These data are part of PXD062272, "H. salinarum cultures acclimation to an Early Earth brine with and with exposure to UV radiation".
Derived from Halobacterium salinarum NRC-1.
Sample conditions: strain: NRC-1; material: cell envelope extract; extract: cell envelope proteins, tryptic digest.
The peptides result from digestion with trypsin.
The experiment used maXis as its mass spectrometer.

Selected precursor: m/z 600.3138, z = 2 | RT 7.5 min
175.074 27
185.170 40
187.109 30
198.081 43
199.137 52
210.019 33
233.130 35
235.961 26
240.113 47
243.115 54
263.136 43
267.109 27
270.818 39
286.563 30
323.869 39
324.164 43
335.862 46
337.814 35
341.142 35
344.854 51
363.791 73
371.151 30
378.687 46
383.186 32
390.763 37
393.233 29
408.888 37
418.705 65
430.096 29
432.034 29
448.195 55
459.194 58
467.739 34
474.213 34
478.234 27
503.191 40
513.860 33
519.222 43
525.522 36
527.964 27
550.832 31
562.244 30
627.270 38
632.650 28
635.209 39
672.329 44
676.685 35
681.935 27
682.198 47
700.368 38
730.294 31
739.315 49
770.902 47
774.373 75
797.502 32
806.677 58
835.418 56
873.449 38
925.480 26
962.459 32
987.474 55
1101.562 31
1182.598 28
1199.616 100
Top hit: VLDVTGTEHTK
Match probability: 0.60
Peak labels: 987.474 [y9], 378.687 [y7-17^2+], 672.329 [y6], 467.739 [b9-18^2+]